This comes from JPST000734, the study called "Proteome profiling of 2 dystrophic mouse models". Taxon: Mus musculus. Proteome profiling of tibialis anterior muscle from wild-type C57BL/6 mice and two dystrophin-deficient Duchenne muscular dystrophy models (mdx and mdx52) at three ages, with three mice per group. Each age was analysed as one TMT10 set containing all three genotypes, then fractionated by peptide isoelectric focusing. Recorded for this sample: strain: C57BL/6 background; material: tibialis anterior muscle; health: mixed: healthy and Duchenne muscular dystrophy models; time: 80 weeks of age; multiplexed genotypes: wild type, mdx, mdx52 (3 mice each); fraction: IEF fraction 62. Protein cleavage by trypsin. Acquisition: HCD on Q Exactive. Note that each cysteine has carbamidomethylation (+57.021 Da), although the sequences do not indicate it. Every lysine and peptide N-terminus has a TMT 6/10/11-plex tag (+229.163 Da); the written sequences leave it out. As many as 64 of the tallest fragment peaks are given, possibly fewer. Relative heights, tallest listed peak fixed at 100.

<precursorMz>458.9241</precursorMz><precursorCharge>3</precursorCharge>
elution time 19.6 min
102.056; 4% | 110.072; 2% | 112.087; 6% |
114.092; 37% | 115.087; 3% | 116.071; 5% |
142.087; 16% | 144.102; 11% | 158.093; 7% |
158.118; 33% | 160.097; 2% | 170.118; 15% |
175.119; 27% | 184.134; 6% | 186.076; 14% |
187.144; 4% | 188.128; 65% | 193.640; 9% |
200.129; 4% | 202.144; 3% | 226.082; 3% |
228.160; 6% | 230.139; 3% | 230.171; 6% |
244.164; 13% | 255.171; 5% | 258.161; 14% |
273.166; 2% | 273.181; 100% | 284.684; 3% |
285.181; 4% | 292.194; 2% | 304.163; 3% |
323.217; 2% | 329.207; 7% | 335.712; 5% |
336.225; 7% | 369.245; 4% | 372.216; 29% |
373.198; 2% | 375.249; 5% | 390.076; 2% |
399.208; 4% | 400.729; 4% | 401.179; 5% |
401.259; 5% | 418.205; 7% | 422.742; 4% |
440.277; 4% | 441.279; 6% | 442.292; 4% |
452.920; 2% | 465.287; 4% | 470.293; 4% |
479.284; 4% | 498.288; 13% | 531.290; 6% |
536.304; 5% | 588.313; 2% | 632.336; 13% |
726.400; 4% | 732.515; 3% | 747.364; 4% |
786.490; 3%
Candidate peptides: {"REIDTLNER": "secure"}
PTMs: only the fixed ones
Chemical formula: C54[13C]4H100N17[15N]O20
Monoisotopic mass: 1373.7466 Da
Mass error: +2.8 ppm
Explained intensity: 28%
Backbone bonds with an ion: 8 of 8
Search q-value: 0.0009
Organism: Mus musculus
Residues whose order the peaks leave open: none
Fragment annotation: 175.119 -> y1 | 304.163 -> y2 | 418.205 -> y3 | 531.290 -> y4 | 632.336 -> y5 | 747.364 -> y6 | 193.640 -> b1 2+ | 258.161 -> b2 2+ | 372.216 -> b4 2+ | 422.742 -> b5 2+ | 479.284 -> b6 2+ | 536.304 -> b7 2+ | 158.093 -> y1-NH3 | 401.179 -> y3-NH3 | 498.288 -> b2-NH3 | 726.400 -> b4-NH3 | 452.920 -> parent-H2O 3+ | 102.056 -> imm. E | 112.087 -> imm. R-NH3 | 230.171 -> intact tag